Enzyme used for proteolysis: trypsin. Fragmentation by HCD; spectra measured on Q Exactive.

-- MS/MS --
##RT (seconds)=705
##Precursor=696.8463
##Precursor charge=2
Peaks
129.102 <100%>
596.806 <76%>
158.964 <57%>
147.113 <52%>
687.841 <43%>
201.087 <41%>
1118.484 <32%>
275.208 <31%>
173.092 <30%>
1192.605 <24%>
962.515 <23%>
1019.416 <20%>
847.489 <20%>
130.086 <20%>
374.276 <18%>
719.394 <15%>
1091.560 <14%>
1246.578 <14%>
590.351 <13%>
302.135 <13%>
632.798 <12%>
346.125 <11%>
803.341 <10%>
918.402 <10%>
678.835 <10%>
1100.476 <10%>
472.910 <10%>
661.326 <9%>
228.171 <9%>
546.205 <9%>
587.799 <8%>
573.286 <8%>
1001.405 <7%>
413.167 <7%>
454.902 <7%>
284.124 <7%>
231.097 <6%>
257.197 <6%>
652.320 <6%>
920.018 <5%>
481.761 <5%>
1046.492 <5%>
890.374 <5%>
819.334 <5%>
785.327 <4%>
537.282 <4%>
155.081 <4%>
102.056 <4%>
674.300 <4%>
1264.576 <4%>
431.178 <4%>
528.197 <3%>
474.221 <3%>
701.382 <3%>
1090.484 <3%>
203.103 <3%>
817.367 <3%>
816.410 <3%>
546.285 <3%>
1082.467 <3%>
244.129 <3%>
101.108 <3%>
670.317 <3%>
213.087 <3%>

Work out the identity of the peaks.
147.113 (y1 +K) | 275.208 (y2 +K) | 374.276 (y3 +V) | 590.351 (y5 +SE) | 719.394 (y6 +E) | 847.489 (y7 +K) | 962.515 (y8 +D) | 481.761 (y8^2+) | 1091.560 (y9 +E) | 546.285 (y9^2+) | 1192.605 (y10 +T) | 596.806 (y10^2+) | 661.326 (y11^2+ +E) | 201.087 (b2 +AE) | 302.135 (b3 +T) | 431.178 (b4 +E) | 546.205 (b5 +D) | 674.300 (b6 +K) | 803.341 (b7 +E) | 890.374 (b8 +S) | 1019.416 (b9 +E) | 1118.484 (b10 +V) | 1246.578 (b11 +K) | 129.102 (y1-18) | 130.086 (y1-17) | 257.197 (y2-18) | 701.382 (y6-18) | 537.282 (y9-18^2+) | 587.799 (y10-18^2+) | 652.320 (y11-18^2+) | 284.124 (b3-18) | 413.167 (b4-18) | 528.197 (b5-18) | 785.327 (b7-18) | 1001.405 (b9-18) | 1100.476 (b10-18) | 173.092 (a2) | 1090.484 (a10) | 687.841 (parent-18^2+) | 203.103 (internal ET-28) | 213.087 (internal ET-18) | 228.171 (internal VK) | 231.097 (internal ET) | 244.129 (internal DK) | 346.125 (internal TED) | 474.221 (internal TEDK) | 101.108 (imm K) | 102.056 (imm E)

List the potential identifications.
AETEDKESEVKK
Reliability: very high, 99%
Other candidates: none in contention